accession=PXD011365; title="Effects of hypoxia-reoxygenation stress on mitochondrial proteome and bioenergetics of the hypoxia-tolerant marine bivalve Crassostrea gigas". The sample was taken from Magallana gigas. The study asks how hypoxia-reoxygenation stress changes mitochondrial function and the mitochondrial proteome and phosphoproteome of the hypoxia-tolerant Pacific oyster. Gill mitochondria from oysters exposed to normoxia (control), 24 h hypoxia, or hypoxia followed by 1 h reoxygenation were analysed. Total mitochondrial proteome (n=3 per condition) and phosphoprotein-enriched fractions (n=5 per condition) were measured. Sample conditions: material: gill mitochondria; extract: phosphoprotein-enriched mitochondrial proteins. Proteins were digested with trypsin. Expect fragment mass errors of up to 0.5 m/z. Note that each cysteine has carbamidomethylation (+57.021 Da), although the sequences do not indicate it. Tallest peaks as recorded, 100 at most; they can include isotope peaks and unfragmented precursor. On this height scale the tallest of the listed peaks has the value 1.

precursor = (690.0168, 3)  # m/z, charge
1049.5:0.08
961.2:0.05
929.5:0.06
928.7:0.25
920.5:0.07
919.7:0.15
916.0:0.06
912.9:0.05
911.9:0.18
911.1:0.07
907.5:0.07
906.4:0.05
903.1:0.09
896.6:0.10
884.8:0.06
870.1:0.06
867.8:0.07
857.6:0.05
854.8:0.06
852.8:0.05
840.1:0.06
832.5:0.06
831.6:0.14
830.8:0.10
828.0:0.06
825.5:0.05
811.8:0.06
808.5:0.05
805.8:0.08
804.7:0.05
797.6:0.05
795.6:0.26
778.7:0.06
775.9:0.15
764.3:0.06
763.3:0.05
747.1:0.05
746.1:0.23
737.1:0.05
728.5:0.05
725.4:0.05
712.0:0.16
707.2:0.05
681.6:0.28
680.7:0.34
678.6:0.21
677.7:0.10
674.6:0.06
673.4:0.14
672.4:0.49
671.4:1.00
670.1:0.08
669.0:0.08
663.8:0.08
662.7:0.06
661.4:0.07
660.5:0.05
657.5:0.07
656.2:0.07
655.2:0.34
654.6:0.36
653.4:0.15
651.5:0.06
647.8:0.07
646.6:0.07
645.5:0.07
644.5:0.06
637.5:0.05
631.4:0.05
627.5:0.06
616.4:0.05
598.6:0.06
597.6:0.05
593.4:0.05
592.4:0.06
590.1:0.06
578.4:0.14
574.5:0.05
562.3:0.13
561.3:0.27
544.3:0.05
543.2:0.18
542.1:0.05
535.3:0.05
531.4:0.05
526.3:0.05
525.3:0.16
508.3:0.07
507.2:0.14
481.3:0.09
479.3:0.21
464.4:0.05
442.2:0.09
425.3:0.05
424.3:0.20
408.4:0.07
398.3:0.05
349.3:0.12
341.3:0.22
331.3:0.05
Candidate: VISSATSCALATSQLVACTK
P(correct): 0.90
Chemical formula: C85H150N24O31S2
Precursor error: -2.6 ppm
Matched intensity: 18%
Bonds covered: 6 of 19
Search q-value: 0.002
Precursor neutral mass: 2067.029 Da
Peak assignments:
y4	479.3
y5	578.4
y8	906.4
y13++	712.0
y18++	928.7
b15++	746.1
b16++	795.6
b17++	830.8
y5-NH3	561.3
b14-H2O++	680.7